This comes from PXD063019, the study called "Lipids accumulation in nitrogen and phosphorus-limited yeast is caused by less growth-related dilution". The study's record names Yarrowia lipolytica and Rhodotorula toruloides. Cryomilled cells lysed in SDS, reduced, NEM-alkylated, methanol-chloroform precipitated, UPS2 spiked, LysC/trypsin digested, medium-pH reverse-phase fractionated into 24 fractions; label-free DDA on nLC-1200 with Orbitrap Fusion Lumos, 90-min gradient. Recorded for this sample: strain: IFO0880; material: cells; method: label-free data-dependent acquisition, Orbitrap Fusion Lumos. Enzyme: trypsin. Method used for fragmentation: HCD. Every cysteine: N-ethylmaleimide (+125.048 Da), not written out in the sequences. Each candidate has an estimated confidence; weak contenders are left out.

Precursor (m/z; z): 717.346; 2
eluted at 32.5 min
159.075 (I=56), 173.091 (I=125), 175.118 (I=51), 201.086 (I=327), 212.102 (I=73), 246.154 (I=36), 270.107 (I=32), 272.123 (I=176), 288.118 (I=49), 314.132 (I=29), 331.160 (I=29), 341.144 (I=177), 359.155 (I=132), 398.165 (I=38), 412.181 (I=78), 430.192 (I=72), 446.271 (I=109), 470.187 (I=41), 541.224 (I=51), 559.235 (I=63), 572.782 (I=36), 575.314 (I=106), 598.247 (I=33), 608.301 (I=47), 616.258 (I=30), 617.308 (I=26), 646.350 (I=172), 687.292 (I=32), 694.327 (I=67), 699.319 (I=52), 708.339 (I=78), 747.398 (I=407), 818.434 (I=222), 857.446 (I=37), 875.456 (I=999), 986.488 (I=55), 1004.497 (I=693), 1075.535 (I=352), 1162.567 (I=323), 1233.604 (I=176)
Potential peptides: {"AEASAEGATAESLAR": "99%"}
Mods: none
Formula: C57H96N18O25
Observed mass: 1432.677 Da
Order not fixed by the main ion series: A1-E2, S12-L13
Fragment matches:
159.075  int. AS
173.091  a2
175.118  y1
201.086  b2
246.154  y2
270.107  int. EAS-H2O
272.123  b3
288.118  int. EAS
331.160  a4
341.144  b4-H2O
359.155  b4
412.181  b5-H2O
430.192  b5
446.271  y4
541.224  b6-H2O
559.235  b6
572.782  y12-H2O++
575.314  y5
598.247  b7-H2O
608.301  y13-H2O++
616.258  b7
617.308  y13++
646.350  y6
687.292  b8
708.339  precursor-H2O++
747.398  y7
818.434  y8
857.446  y9-H2O
875.456  y9
986.488  y10-H2O
1004.497  y10
1075.535  y11
1162.567  y12
1233.604  y13